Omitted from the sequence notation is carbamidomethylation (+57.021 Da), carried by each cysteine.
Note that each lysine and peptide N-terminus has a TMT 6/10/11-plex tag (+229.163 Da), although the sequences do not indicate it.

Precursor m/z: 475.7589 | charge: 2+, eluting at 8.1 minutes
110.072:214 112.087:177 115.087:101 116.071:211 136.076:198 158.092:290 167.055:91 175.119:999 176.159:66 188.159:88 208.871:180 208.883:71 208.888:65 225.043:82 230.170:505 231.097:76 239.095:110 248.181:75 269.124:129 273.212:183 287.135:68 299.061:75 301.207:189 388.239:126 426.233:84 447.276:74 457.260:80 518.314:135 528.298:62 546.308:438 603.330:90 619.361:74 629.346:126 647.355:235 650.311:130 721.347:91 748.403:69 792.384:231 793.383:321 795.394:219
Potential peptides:
1. ASSATER [99%]
PTMs: only the fixed ones
Elemental formula: C35[13C]4H68N11[15N]O15
Calculated monoisotopic mass: 949.5032 Da
Precursor mass error: +0.1 ppm
Bond coverage: 5 of 6
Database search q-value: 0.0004
Precursor neutral mass: 949.503 Da
Assignments:
110.072 214 ?
112.087 177 R-NH3 immonium
115.087 101 ?
116.071 211 ?
136.076 198 ?
158.092 290 y1-NH3
167.055 91 ?
175.119 999 y1
176.159 66 ?
188.159 88 ?
208.871 180 ?
208.883 71 ?
208.888 65 ?
225.043 82 ?
230.170 505 cleaved tag
231.097 76 int. TE
239.095 110 ?
248.181 75 ?
269.124 129 ?
273.212 183 a1
287.135 68 y2-NH3
299.061 75 ?
301.207 189 b1
388.239 126 b2
426.233 84 ?
447.276 74 a3
457.260 80 b3-H2O
518.314 135 a4
528.298 62 b4-H2O
546.308 438 b4
603.330 90 ?
619.361 74 a5
629.346 126 b5-H2O
647.355 235 b5
650.311 130 y6
721.347 91 ?
748.403 69 ?
792.384 231 ?
793.383 321 ?
795.394 219 ?

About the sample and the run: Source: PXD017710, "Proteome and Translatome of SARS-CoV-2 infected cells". The material is from Homo sapiens. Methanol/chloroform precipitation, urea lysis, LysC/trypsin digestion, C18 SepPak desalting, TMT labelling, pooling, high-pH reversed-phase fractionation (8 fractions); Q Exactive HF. Conditions of this sample: run type: fraction series; material: cells; fraction: 2. Proteolytic enzyme: trypsin. Spectra were acquired by HCD fragmentation; the instrument was Q Exactive HF.